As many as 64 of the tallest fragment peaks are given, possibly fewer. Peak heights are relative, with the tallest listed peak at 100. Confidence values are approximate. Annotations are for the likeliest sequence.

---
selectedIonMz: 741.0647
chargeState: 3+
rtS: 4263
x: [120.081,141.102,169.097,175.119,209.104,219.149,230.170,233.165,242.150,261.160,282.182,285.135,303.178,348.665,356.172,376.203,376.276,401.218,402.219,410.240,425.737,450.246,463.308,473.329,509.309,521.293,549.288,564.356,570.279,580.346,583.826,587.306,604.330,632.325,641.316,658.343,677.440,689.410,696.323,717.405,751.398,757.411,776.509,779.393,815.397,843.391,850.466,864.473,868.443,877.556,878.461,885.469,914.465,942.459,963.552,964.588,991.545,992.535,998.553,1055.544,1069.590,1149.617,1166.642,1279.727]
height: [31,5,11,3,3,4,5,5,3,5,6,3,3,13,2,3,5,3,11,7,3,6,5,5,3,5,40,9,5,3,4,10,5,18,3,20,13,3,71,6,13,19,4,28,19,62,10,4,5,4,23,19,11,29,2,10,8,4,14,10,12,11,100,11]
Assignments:
175.119 y1
303.178 y2
450.246 y3
587.306 y4
658.343 y5
757.411 y6
885.469 y7
998.553 y8
1069.590 y9
1166.642 y10
583.826 y10++
1279.727 y11
402.219 b2
549.288 b3
696.323 b4
843.391 b5
942.459 b6
1055.544 b7
570.279 y4-NH3
641.316 y5-NH3
868.443 y7-NH3
1149.617 y10-NH3
632.325 b4-CH4SO
779.393 b5-CH4SO
878.461 b6-CH4SO
991.545 b7-CH4SO
521.293 a3
815.397 a5
914.465 a6
141.102 int. PA-CO
169.097 int. PA
209.104 int. AH
242.150 int. LQ
282.182 int. IPA
285.135 int. HF
356.172 int. AHF
410.240 int. PALQ
509.309 int. PALQV
580.346 int. PALQVA
120.081 imm F
230.170 cleaved tag
Candidate sequences:
1) (+229.16)-GDFM(+15.99)FVIPALQVAHFQR: 0.99
Mods: a TMT 6/10/11-plex tag on the N-terminus and oxidation on M4; Chemical formula: C101[13C]4H158N25[15N]O25S; Precursor error: +0.3 ppm; Matched intensity: 83%; Cleavages seen: 15 of 16; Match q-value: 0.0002; Neutral mass: 2220.172 Da

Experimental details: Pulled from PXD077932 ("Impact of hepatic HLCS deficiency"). Source organism: Mus musculus. Peptides were produced with trypsin as the protease. Tandem mass spectra were obtained on Orbitrap Fusion Lumos by means of HCD fragmentation.